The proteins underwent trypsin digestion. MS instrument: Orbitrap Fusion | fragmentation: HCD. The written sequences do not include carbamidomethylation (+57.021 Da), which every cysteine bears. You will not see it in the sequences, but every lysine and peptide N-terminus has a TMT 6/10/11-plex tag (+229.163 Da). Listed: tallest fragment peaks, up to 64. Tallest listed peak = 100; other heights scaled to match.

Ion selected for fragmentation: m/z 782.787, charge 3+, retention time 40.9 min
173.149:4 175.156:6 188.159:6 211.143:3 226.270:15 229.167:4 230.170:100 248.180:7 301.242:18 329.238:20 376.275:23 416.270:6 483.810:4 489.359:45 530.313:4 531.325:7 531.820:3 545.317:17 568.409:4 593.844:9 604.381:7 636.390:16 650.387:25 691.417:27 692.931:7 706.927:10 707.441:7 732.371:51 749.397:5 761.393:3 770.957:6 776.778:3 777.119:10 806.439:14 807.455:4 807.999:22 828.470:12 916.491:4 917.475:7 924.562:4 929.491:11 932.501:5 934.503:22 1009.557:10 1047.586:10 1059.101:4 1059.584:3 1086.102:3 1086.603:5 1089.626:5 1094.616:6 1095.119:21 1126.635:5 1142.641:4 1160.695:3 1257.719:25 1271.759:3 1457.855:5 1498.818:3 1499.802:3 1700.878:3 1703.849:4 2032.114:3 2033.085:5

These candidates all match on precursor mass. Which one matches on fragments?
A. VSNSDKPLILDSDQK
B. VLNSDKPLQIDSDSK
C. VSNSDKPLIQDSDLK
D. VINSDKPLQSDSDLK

C, which is VSNSDKPLIQDSDLK.

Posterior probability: 99%
Fragment annotation: 211.14 [int(PL)] | 230.17 [whole tag] | 301.24 [a1] | 329.24 [b1] | 376.28 [y1] | 416.27 [b2] | 489.36 [y2] | 530.31 [b3] | 545.32 [b6^2+] | 593.84 [b7^2+] | 604.38 [y3] | 650.39 [b8^2+] | 691.42 [y4] | 706.93 [b9^2+] | 732.37 [b5] | 770.96 [b10^2+] | 776.78 [parent-H2O^3+] | 806.44 [y5] | 808.00 [y10^2+] | 828.47 [b11^2+] | 916.49 [y6-H2O] | 917.48 [y6-NH3] | 929.49 [b13^2+] | 934.50 [y6] | 1009.56 [y14^2+] | 1047.59 [y7] | 1089.63 [b6] | 1257.72 [y9]